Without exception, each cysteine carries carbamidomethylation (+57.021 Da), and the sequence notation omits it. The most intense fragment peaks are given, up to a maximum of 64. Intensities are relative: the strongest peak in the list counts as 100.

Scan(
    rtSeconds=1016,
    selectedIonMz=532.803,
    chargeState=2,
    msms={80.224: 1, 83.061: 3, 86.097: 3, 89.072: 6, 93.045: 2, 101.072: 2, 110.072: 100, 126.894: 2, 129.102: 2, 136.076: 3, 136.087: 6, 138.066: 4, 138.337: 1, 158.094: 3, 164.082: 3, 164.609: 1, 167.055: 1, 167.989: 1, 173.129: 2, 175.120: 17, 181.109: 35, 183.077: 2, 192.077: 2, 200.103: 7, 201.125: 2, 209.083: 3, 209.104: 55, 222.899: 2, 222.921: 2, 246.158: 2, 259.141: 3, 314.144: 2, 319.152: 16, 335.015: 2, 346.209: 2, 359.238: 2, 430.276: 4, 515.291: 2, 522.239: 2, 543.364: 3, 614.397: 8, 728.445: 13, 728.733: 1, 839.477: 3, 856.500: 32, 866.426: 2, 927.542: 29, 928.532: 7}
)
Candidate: HAQNALALAR
Estimated confidence: 0.99
Theoretical neutral mass: 1063.5887 Da | Share of listed intensity explained: 82% | Bond coverage: 9 of 9 | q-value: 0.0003 | From protein: O-acetylhomoserine aminocarboxypropyltransferase (SMACR_02379, A0A8S8ZSU4) | Precursor neutral mass: 1063.591 Da | Order taken from the database: none
Matched peaks: {"175.120": "y1", "246.158": "y2", "359.238": "y3", "430.276": "y4", "543.364": "y5", "614.397": "y6", "728.445": "y7", "856.500": "y8", "927.542": "y9", "209.104": "b2", "522.239": "b5", "158.094": "y1-17", "839.477": "y8-17", "319.152": "b3-18", "181.109": "a2", "200.103": "internal AQ", "314.144": "internal AQN", "86.097": "L/I immonium", "101.072": "Q immonium", "110.072": "H immonium"}

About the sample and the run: Origin (species): Sordaria macrospora. Digested with trypsin. Mass spectrometer: Q Exactive HF. Fragmentation method: HCD.